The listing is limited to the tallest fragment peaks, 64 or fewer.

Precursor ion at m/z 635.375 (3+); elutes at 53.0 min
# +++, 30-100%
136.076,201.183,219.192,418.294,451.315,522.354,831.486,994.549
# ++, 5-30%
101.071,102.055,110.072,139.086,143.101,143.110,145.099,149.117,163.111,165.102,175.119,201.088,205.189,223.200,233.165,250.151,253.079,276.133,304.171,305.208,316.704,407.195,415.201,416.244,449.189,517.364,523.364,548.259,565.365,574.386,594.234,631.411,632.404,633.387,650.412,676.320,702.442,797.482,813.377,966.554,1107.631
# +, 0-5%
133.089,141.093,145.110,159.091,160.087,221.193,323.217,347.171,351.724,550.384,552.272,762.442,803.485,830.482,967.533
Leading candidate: (+304.21)-LVGGAEYLFQAK(+304.21), probability 0.99
Chemical formula: C75[13C]14H142N20[15N]2O23 | Calculated mass: 1903.1029 Da | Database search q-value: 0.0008 | Protein's organism: Penaeus vannamei | Measured neutral mass: 1903.103 Da
Fragment assignments:
  451.315 y1
  522.354 y2
  650.412 y3
  797.482 y4
  418.294 b1
  517.364 b2
  574.386 b3
  631.411 b4
  702.442 b5
  831.486 b6
  994.549 b7
  1107.631 b8
  632.404 y3-H2O
  633.387 y3-NH3
  803.485 a6
  966.554 a7
  201.088 int(AE)
  276.133 int(FQ)
  347.171 int(FQA)
  101.071 Imm-Q
  102.055 Imm-E
  136.076 Imm-Y

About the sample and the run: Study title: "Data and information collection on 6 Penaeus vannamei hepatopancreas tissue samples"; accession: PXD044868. Sample origin: Penaeus vannamei. Conditions of this sample: material: hepatopancreas; treatment: white spot syndrome virus infection; time: 12 h post infection. The protease here was trypsin. The mass spectrometer was Q Exactive HF.